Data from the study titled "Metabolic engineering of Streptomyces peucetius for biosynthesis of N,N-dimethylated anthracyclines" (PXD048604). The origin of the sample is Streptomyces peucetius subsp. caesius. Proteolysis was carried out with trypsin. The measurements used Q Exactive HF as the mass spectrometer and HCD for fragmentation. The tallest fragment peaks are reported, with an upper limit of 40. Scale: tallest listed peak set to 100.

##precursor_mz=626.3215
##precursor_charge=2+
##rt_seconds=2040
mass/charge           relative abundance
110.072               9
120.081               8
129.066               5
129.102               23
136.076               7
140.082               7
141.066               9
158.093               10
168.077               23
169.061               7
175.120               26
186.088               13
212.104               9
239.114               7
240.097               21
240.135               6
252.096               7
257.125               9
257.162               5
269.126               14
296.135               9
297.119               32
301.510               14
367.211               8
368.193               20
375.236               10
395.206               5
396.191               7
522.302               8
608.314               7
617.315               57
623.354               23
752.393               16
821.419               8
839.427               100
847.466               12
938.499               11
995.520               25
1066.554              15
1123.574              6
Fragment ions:
175.120 y1
375.236 y3
522.302 y4
623.354 y5
752.393 y6
839.427 y7
938.499 y8
995.520 y9
1066.554 y10
1123.574 y11
186.088 b2
257.125 b3
257.162 y2-NH3
368.193 y6-NH3++
821.419 y7-H2O
168.077 b2-H2O
169.061 b2-NH3
239.114 b3-H2O
240.097 b3-NH3
296.135 b4-H2O
297.119 b4-NH3
395.206 b5-H2O
396.191 b5-NH3
158.093 a2
617.315 parent-H2O++
129.066 internal GA
120.081 immonium F
Proposed sequence: QGAGVSETFTVR
Est. probability: 99%
Error: +2.3 ppm | Matched intensity: 78% | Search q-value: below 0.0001 | Taxon: Streptomyces peucetius | Measured neutral mass: 1250.628 Da | Stretches of unproven order: T10-V11